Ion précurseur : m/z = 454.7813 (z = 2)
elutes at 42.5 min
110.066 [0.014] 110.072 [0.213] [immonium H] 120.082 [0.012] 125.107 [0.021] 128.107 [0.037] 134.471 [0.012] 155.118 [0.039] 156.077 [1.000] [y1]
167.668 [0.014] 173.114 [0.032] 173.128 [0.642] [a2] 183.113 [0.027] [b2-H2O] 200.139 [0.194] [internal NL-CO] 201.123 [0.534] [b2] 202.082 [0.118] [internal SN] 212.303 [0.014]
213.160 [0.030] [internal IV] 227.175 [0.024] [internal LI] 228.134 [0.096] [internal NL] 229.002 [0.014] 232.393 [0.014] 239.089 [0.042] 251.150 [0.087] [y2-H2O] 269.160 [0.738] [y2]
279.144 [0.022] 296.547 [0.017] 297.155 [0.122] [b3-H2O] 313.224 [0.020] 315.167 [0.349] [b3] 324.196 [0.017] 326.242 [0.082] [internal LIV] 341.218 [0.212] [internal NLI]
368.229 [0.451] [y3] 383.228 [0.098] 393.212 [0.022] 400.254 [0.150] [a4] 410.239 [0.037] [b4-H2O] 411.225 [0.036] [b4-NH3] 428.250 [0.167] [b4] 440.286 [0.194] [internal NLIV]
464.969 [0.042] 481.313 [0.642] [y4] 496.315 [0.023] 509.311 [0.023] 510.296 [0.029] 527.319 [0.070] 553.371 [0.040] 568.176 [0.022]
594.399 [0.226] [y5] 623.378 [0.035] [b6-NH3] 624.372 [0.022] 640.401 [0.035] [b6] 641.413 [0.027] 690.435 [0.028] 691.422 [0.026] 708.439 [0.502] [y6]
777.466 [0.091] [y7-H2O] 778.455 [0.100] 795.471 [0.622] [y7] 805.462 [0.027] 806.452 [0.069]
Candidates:
1) ISNLIVLH [70%]
2) ISNLLVLH [30%]

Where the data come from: Taxon: Homo sapiens. Dissociation method: HCD.